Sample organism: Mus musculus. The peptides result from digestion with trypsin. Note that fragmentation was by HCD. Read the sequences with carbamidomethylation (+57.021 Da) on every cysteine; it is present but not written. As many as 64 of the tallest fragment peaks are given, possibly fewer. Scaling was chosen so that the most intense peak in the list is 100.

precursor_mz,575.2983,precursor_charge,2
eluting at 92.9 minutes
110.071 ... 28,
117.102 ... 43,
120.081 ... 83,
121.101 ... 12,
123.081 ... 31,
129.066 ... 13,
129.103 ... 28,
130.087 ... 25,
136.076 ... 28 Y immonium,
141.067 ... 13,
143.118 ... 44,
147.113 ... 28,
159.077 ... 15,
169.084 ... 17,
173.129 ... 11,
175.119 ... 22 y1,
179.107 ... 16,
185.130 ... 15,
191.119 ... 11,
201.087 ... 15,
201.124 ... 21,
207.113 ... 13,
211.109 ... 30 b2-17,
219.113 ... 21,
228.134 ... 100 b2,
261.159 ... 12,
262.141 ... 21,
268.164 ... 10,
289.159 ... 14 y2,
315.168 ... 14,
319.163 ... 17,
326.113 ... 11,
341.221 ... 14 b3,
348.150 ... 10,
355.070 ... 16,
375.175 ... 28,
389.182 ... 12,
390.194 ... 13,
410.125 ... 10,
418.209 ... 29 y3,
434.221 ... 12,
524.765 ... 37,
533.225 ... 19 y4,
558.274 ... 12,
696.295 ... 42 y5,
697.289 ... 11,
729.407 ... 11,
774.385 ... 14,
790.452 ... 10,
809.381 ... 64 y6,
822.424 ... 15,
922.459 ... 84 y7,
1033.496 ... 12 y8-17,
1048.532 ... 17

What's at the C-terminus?
Arginine, R.

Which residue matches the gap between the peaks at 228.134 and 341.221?
They sit 113.087 apart, and that matches leucine or isoleucine (L/I) (residue mass 113.084).

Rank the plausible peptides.
VQIIYDENR - 99%

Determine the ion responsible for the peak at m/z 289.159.
The signal at m/z 289.159 corresponds to y2, namely the last 2 residues (NR), charge 1+.